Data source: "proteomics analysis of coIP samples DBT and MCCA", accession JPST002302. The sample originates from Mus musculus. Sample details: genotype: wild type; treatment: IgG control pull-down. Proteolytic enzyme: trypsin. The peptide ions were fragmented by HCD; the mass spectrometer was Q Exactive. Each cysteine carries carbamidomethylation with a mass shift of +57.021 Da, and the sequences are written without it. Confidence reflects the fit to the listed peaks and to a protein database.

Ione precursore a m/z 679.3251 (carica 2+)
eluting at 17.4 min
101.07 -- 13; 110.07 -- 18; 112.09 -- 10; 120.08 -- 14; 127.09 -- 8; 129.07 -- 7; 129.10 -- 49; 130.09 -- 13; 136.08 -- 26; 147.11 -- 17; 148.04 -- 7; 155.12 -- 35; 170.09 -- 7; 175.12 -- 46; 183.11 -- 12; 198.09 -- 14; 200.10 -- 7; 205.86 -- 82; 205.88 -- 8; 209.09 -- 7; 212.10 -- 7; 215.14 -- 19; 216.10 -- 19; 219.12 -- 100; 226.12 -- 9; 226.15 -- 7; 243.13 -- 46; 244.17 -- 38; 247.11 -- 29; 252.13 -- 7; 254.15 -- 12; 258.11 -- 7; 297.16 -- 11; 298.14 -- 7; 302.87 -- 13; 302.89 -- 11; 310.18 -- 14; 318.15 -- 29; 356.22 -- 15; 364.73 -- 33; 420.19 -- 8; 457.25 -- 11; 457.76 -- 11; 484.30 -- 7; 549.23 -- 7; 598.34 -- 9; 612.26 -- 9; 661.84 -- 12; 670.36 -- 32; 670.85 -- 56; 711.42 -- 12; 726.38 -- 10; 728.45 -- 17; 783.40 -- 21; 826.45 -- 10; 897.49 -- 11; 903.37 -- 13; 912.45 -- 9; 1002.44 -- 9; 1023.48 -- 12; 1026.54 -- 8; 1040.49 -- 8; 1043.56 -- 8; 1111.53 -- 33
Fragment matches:
m/z 101.07: Imm-Q
m/z 120.08: Imm-F
m/z 129.10: y1-H2O
m/z 130.09: y1-NH3
m/z 136.08: Imm-Y
m/z 147.11: y1
m/z 183.11: b2-CH4SO
m/z 219.12: a2
m/z 247.11: b2
m/z 254.15: b3-CH4SO
m/z 310.18: y2
m/z 318.15: b3
m/z 457.25: y3
m/z 726.38: y6
m/z 783.40: y7
m/z 912.45: y8
m/z 1023.48: y9-NH3
m/z 1040.49: y9
m/z 1111.53: y10
Best hit: M[+15.9949]VAQEGPTAFYK
Chance of being right: 99%
Not ruled out: none in contention
PTMs: oxidation on M1
Elemental formula: C61H92N14O19S
Theoretical neutral mass: 1356.6384 Da
Precursor error: -2.0 ppm
Matched intensity: 37%
Bonds covered: 8 of 11
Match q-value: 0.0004
From protein: Putative mitochondrial transporter UCP3 (Ucp3, P56501)
Residues: 259-270
Neutral mass: 1356.636 Da
Order taken from the database: M1-V2, P7-A9